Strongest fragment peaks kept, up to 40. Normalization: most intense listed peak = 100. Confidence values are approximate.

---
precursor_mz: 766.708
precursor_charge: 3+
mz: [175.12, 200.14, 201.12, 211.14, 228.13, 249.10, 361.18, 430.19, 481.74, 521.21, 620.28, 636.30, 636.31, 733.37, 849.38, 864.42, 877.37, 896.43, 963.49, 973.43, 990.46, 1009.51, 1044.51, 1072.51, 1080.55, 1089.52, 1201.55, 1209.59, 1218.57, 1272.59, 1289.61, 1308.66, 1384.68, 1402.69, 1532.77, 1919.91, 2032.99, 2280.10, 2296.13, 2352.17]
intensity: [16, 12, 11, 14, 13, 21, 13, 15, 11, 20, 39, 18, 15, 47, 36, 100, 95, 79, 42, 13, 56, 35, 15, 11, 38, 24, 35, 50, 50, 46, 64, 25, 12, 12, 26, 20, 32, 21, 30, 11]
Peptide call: QHLC[Carbamidomethyl]GSH[Carbamidomethyl]LVEALYLVC[Carbamidomethyl]GER, favoured, 65%
Observed mass: 2297.102 Da
Peak labels:
| m/z | ion |
|---|---|
| 175.12 | y1 +R |
| 361.18 | y3 +GE |
| 521.21 | y4 +C[Carbamidomethyl] |
| 620.28 | y5 +V |
| 733.37 | y6 +L |
| 896.43 | y7 +Y |
| 1009.51 | y8 +L |
| 1080.55 | y9 +A |
| 1209.59 | y10 +E |
| 1308.66 | y11 +V |
| 1919.91 | y16 |
| 2032.99 | y17 +L |
| 877.37 | b7 |
| 990.46 | b8 +L |
| 1089.52 | b9 +V |
| 1218.57 | b10 +E |
| 1289.61 | b11 +A |
| 1402.69 | b12 +L |
| 249.10 | b2-NH3 |
| 430.19 | b7-H2O 2+ |
| 973.43 | b8-NH3 |
| 1072.51 | b9-NH3 |
| 1201.55 | b10-NH3 |
| 1272.59 | b11-NH3 |
| 636.30 | b11-H2O 2+ |
| 1384.68 | b12-H2O |
| 849.38 | a7 |

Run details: The sample was sourced from Mus musculus. Experimental condition: strain: NOD; material: pancreatic islets. Protein digestion was performed with trypsin. MS instrument: timsTOF. The peak lists were processed by MaxQuant, which moves fragments of known charge to their 1+ m/z.